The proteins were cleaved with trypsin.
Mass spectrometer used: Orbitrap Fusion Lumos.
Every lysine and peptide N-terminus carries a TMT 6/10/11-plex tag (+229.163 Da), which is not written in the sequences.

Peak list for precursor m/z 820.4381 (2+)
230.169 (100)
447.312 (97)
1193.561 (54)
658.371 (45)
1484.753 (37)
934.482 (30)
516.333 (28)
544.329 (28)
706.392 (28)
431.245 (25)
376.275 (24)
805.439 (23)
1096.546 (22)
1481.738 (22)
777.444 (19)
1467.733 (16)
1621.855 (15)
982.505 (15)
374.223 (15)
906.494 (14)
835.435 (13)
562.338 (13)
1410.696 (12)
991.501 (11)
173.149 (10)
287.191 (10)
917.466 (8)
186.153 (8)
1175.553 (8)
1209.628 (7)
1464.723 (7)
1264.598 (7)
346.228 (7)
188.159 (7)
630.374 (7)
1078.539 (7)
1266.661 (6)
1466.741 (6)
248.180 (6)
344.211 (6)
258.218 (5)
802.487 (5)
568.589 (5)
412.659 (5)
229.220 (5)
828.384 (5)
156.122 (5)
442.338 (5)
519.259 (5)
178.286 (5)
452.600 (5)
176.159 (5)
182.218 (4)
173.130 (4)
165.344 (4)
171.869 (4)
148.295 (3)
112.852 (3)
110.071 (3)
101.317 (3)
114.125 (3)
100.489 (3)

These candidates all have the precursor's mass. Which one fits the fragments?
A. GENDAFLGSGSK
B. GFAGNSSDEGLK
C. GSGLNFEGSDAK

C

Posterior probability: 99%
Annotated peaks: 230.169: intact tag, 447.312: y_2, 1193.561: b_10, 658.371: b_5, 934.482: b_7, 516.333: a_4, 544.329: b_4, 706.392: y_5, 431.245: b_3, 376.275: y_1, 805.439: b_6, 1096.546: y_8, 777.444: a_6, 982.505: y_7, 374.223: b_2, 835.435: y_6, 562.338: y_3, 991.501: b_8, 287.191: b_1, 1175.553: b_10-18, 1209.628: y_9, 1264.598: b_11, 346.228: a_2, 630.374: a_5, 1078.539: b_9, 1266.661: y_10